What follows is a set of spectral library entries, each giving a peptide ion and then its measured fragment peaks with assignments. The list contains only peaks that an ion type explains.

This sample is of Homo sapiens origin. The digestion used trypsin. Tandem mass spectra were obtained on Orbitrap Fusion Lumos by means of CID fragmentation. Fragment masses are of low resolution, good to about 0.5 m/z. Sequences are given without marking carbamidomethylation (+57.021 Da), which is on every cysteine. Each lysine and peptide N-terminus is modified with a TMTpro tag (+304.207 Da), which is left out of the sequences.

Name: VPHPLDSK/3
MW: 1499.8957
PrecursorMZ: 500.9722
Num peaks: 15
319.95 19 b3(2+)
368.34 6 b4(2+)
404.41 12 b1
424.87 24 b5(2+)
432.43 100 y5(2+)
451.49 11 y1
482.64 27 b6(2+)
492.22 11 y6-18(2+) or y6-17(2+)
538.46 15 y2
549.51 4 y7(2+)
638.26 61 b3
639.35 13 b3 isotope
653.39 31 y3
654.48 6 y3 isotope
863.46 4 y5
Certainty: firm

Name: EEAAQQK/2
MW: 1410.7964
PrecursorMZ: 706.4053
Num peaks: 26
406.39 5 a1
434.37 35 b1
451.40 47 y1
535.37 4 a2
561.43 4 y2-18
562.37 14 y2-17
563.39 42 b2
579.47 31 y2
634.39 46 b3
635.44 5 b3 isotope
677.46 11 a4
688.45 28 b4-17
689.43 11 b4-17 isotope
690.41 23 y3-17
691.44 3 y3-17 isotope
697.74 100 precursor-18(2+)
778.56 31 y4
805.51 4 a5
832.58 3 y5-17
833.43 39 b5
834.41 3 b5 isotope
849.49 35 y5
850.52 8 y5 isotope
961.55 42 b6
978.62 41 y6
979.63 10 y6 isotope
Certainty: good

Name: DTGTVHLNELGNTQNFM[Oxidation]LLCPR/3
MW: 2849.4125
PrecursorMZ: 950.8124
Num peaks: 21
432.34 40 y3
458.37 15 b6(2+)
514.90 20 b7(2+)
571.90 12 b8(2+)
636.44 45 b9(2+)
658.34 10 y5
692.85 30 b10(2+)
721.80 19 b11(2+)
778.35 43 b5 or b12(2+)
820.03 19 b13-18(2+)
829.41 16 b13(2+)
893.12 26 b14(2+)
915.27 100 b6
1066.41 15 y8
1097.15 19 b17(2+)
1153.73 26 b18(2+)
1194.50 11 y9
1210.27 92 b19(2+)
1290.38 29 b20(2+)
1409.68 11 y11
1466.68 18 y12
Certainty: firm